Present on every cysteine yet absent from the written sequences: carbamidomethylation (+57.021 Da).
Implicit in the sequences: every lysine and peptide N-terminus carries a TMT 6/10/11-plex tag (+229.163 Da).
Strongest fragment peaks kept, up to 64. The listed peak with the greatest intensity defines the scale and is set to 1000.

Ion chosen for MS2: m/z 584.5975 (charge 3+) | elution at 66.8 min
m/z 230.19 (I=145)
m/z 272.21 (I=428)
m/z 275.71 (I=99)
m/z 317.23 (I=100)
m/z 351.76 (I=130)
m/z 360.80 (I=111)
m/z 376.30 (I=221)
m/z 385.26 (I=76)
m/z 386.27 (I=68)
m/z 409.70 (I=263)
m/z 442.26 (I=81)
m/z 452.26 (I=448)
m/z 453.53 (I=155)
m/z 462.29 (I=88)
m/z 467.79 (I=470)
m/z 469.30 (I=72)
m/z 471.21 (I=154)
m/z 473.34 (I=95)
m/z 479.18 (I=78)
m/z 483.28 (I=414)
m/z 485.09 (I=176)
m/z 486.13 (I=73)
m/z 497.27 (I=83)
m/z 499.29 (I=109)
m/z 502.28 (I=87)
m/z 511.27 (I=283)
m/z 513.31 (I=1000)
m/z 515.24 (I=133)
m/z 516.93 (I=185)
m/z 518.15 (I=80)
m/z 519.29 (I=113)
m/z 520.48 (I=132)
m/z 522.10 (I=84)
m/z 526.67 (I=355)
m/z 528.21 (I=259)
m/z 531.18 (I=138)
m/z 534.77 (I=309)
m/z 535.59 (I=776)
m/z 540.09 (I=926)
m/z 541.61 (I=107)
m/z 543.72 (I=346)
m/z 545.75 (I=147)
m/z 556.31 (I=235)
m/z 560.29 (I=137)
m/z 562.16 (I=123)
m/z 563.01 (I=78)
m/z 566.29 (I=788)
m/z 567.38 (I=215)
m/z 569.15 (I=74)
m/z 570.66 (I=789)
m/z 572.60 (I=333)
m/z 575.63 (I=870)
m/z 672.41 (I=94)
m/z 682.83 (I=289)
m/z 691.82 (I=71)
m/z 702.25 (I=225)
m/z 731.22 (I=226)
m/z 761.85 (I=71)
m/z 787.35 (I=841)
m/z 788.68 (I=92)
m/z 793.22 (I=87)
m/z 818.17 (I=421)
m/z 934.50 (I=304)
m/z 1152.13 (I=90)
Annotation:
y2 272.21
y4 2+ 275.71
y5 731.22
y6 818.17
y6 2+ 409.70
y7 2+ 483.28
b2 442.26
b4 672.41
b5 787.35
b6 934.50
b6 2+ 467.79
b7 2+ 511.27
y4-H3PO4 452.26
y5-H3PO4 2+ 317.23
y6-H3PO4 2+ 360.80
b7-H2O 2+ 502.28
b10-H3PO4 2+ 691.82
Match: LVETDFST(+79.97)PT(+79.97)PR
Confidence: 95%
Could also be: none
PTMs: phosphorylation on T8 and phosphorylation on T10; Precursor mass error: -4.3 ppm; Bond coverage: 7 of 11; From protein: Mis18-binding protein 1 (MIS18BP1, Q6P0N0); Residues: 1080-1091; Species: Homo sapiens

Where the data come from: Sampled organism(s): Homo sapiens. Sample conditions: strain: HEK293T; material: cells; extract: phosphopeptide enrichment (Fe-NTA); fraction: 3. The digesting enzyme was trypsin. Instrument = Orbitrap Fusion Lumos; fragmentation = CID. Low-resolution MS/MS; allow 0.5 m/z on fragment masses.